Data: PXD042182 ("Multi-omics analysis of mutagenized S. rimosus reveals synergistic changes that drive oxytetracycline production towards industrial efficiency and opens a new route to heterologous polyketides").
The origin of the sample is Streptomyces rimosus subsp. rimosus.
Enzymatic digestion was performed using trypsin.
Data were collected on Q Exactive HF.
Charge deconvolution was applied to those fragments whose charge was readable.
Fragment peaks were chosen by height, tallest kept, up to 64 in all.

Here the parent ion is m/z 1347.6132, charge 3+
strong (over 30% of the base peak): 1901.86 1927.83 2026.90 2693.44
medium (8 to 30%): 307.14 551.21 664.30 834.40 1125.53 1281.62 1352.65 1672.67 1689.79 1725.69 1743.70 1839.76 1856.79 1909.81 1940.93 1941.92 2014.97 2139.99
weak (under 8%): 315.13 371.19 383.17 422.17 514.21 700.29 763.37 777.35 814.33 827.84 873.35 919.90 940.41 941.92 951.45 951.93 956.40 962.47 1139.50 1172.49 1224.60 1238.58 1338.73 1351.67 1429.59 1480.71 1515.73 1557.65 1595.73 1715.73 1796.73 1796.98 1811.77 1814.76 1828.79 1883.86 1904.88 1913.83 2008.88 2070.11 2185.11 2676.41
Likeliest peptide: TSGHMWNKDDQEQDALAVIPDSSYAGVYQAVIEDC[Carbamidomethyl]K
Match confidence: 99%
Close rivals: none
Molecular formula: C173H262N46O62S2
Calculated monoisotopic mass: 4039.8204 Da
Mass error: -0.7 ppm
Explained intensity: 74%
Cleavages seen: 26 of 35
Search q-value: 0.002
Species: Streptomyces rimosus
Observed mass: 4039.818 Da
Stretches of unproven order: T1-H4, K8-D10, Q11-E12, P20-D21, C35-K36
Assigned peaks:
y2: 307.14
int. QDA: 315.13
int. DALA: 371.19
b4: 383.17
y3: 422.17
b5: 514.21
y4: 551.21
y5: 664.30
b6: 700.29
y6: 763.37
b7: 814.33
b14-H2O++: 827.84
y7: 834.40
b16-H2O++: 919.90
y8: 962.47
y9: 1125.53
b10: 1172.49
y10: 1224.60
y11: 1281.62
y12: 1352.65
b12: 1429.59
y13: 1515.73
b13: 1557.65
b14: 1672.67
y15: 1689.79
a15: 1715.73
b15-H2O: 1725.69
b15: 1743.70
a16: 1828.79
b16-NH3: 1839.76
b16: 1856.79
y17-H2O: 1883.86
y17: 1901.86
b17-H2O: 1909.81
b17: 1927.83
b18-H2O: 2008.88
y18: 2014.97
b18: 2026.90
b19: 2139.99